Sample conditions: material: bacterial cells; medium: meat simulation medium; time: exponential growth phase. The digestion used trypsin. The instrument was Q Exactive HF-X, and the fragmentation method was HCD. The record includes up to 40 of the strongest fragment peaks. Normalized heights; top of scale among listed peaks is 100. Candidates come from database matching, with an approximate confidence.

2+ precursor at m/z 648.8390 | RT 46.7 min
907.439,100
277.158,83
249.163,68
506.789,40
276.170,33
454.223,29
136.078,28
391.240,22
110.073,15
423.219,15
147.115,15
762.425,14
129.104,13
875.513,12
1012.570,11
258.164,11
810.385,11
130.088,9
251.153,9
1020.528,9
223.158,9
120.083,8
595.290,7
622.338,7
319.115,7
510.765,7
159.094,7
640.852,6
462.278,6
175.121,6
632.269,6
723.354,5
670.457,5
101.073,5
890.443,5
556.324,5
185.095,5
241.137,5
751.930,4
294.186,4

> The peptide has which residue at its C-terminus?
Arginine (R).

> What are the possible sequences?
1) LYIPSQGFDTR (prob. 0.99)

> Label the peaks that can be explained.
101.073: Q immonium
120.083: F immonium
136.078: Y immonium
175.121: y1+
185.095: int(PS)
249.163: a2+
276.170: y2+
277.158: b2+
454.223: y8++
510.765: y9++
556.324: b5-H2O+
595.290: y5+
723.354: y6+
810.385: y7+
907.439: y8+
1020.528: y9+
Looks chimeric with: WVHINSVAPFK, 2+, precursor 649.37. Ions: y1+ 147.115, y2+ 294.186, y3+ 391.240, b3+ 423.219, y4+ 462.278, y7+ 762.425, y8+ 875.513, y9+ 1012.570